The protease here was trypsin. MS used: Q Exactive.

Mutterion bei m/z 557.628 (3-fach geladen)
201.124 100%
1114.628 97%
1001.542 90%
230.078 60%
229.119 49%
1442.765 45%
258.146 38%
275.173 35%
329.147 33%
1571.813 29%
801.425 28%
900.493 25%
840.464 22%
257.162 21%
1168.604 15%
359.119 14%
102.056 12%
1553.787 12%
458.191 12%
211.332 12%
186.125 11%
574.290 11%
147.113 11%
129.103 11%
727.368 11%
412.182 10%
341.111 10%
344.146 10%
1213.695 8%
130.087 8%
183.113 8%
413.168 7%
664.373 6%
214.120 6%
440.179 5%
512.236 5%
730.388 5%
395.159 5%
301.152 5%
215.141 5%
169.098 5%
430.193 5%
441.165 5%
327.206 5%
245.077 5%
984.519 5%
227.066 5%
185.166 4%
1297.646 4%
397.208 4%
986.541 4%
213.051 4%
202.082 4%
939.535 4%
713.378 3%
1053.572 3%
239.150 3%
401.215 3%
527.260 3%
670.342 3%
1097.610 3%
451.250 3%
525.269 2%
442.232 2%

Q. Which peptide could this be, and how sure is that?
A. VEDNVLTVARPSDQK 0.99

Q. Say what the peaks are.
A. 147.113 [y1 +K], 275.173 [y2 +Q], 574.290 [y5 +PSD], 730.388 [y6 +R], 801.425 [y7 +A], 401.215 [y7++], 900.493 [y8 +V], 1001.542 [y9 +T], 1114.628 [y10 +L], 1213.695 [y11 +V], 664.373 [y12++ +N], 1442.765 [y13 +D], 1571.813 [y14 +E], 229.119 [b2 +VE], 344.146 [b3 +D], 458.191 [b4 +N], 670.342 [b6 +VL], 129.103 [y1-H2O], 130.087 [y1-NH3], 257.162 [y2-H2O], 258.146 [y2-NH3], 442.232 [y8-NH3++], 984.519 [y9-NH3], 713.378 [y13-NH3++], 1553.787 [y14-H2O], 440.179 [b4-H2O], 441.165 [b4-NH3], 201.124 [a2], 430.193 [a4], 186.125 [int(NV-CO)], 202.082 [int(DN-CO)], 214.120 [int(NV)], 215.141 [int(LT)], 227.066 [int(ED-H2O)], 230.078 [int(DN)], 245.077 [int(ED)], 327.206 [int(NVL)], 329.147 [int(DNV)], 341.111 [int(EDN-H2O)], 359.119 [int(EDN)], 102.056 [imm. E]

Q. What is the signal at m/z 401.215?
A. m/z 401.215 is due to y7++, that is, the last 7 residues (ARPSDQK), charge 2+.

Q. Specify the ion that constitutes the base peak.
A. Peak at m/z 201.124, assigned a2: the first 2 residues (VE), charge 1+, minus CO.

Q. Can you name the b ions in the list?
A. b2, b3, b4 and b6.